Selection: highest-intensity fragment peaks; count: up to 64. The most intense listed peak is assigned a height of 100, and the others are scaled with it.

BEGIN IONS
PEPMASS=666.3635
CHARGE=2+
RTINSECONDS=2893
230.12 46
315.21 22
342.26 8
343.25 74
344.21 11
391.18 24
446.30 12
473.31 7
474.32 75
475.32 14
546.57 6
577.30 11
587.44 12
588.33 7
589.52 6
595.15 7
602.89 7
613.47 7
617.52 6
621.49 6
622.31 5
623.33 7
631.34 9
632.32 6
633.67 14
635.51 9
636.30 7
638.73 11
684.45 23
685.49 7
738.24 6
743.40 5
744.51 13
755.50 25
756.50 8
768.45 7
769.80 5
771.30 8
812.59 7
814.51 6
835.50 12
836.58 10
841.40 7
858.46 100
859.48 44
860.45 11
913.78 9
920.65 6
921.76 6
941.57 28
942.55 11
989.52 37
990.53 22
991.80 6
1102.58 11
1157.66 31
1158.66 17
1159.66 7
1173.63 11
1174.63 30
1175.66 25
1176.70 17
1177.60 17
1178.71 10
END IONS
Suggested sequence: [TMT6plex]-LMPIAGETDR
Confidence: 0.99
Elemental formula: C54[13C]4H99N14[15N]O18S; Calculated mass: 1330.7118 Da; Precursor error: +0.5 ppm; Share of listed intensity explained: 59%; Protein: Short-chain specific acyl-CoA dehydrogenase, mitochondrial (PECAL_5P27550, A0A8J2SVL1); Taxon: Pelagomonas calceolata; Neutral mass: 1330.712 Da; Order not fixed by the main ion series: P3-I4, T8-D9
Ion assignments: y(3) 391.18, y(5) 577.30, y(8) 858.46, y(9) 989.52, b(1) 343.25, b(2) 474.32, b(4) 684.45, b(5) 755.50, b(6) 812.59, b(7) 941.57, b(9) 1157.66, y(6)-NH3 631.34, y(7)-H2O 743.40, y(8)-NH3 841.40, a(1) 315.21, a(2) 446.30, b(2)+i 475.32, b(4)+i 685.49, b(5)+i 756.50, y(8)+i 859.48, b(7)+i 942.55, y(9)+i 990.53, b(9)+i 1158.66

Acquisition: In terms of species, the sample is from Pelagomonas calceolata. Proteins were cut into peptides with trypsin. Instrument: LTQ Orbitrap Velos (fragmentation by CID). Fragment m/z values are accurate only to about 0.5.